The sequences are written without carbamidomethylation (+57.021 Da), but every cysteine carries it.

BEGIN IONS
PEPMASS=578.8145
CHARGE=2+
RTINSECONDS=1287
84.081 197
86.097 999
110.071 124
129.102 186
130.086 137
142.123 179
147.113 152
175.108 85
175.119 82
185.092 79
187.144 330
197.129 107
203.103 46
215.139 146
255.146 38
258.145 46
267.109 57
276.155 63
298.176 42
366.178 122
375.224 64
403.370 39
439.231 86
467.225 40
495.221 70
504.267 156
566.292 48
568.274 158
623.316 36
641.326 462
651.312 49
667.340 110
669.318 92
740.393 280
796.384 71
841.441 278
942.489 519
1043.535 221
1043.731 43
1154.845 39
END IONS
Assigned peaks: 147.113 [y1]; 276.155 [y2]; 375.224 [y3]; 504.267 [y4]; 641.326 [y5]; 740.393 [y6]; 841.441 [y7]; 942.489 [y8]; 1043.535 [y9]; 215.139 [b2]; 129.102 [y1-H2O]; 130.086 [y1-NH3]; 258.145 [y2-H2O]; 623.316 [y5-H2O]; 197.129 [b2-H2O]; 298.176 [b3-H2O]; 187.144 [a2]; 175.108 [int TT-CO]; 185.092 [int TT-H2O]; 203.103 [int TT]; 267.109 [int HE]; 366.178 [int VHE]; 439.231 [int TTVH]; 467.225 [int TVHE]; 495.221 [int HEVE]; 84.081 [K-NH3 immonium]; 86.097 [L/I immonium]; 110.071 [H immonium]
Best match: ITTTVHEVEK (99%)
Molecular formula: C50H85N13O18; Calculated monoisotopic mass: 1155.6136 Da; Mass error: +0.8 ppm; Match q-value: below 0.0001; From protein: LLGL domain-containing protein (A0A5K4FD99); Protein positions: 1394-1403; Residues whose order the peaks leave open: none

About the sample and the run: The biological source of the sample is Schistosoma mansoni. Recorded for this sample: material: esophageal fragment; time: adult, 45 days after mouse infection. Peptides were produced with trypsin as the protease.